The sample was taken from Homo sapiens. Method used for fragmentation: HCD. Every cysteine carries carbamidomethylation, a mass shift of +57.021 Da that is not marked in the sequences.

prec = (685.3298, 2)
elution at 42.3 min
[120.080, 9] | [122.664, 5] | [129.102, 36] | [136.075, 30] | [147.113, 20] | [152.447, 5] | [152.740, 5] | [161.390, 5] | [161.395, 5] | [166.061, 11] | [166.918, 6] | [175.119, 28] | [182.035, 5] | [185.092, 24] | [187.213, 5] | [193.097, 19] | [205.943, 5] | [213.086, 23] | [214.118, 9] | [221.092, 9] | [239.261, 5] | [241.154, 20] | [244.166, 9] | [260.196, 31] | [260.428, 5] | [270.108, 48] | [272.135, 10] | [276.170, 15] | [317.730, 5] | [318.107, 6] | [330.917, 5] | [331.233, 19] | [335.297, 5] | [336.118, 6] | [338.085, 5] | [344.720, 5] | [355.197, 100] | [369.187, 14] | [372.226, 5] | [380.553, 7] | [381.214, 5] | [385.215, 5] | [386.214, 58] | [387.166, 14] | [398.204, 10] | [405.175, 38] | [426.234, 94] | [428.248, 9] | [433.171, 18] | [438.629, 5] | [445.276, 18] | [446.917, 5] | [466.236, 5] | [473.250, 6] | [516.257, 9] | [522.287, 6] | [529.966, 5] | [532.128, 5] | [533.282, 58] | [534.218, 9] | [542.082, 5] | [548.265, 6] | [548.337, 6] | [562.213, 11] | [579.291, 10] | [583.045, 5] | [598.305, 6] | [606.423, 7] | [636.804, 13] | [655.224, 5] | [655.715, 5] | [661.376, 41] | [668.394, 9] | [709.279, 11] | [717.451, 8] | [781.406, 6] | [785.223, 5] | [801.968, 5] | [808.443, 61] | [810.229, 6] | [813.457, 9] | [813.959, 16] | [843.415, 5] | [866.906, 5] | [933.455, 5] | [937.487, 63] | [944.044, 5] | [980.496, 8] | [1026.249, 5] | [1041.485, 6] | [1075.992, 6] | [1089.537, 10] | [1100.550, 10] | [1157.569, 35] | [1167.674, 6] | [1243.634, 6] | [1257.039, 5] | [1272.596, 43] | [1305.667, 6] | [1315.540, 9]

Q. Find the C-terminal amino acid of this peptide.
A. Arginine, i.e. R.

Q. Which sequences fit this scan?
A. PDGYEFKFPNR (99%)

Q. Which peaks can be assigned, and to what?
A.
y1	175.119
y3	386.214
y4	533.282
y5	661.376
y6	808.443
y7	937.487
y8	1100.550
y9	1157.569
y9++	579.291
y10	1272.596
y10++	636.804
b2	213.086
b3	270.108
b4	433.171
b5	562.213
b6	709.279
y2-NH3	272.135
y3-NH3	369.187
y4-NH3	516.257
a2	185.092
a4	405.175
a5	534.218
int. GY-CO	193.097
int. GY	221.092
int. FK	276.170
int. DGY	336.118
Imm-F	120.080
Imm-Y	136.075

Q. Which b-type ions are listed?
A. b2, b3, b4, b5 and b6.

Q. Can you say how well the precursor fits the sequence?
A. A theoretical m/z of 685.3304 puts the error at -0.9 ppm.

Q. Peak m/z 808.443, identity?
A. Ion y6 is the peak at m/z 808.443: the last 6 residues (FKFPNR), charge 1+.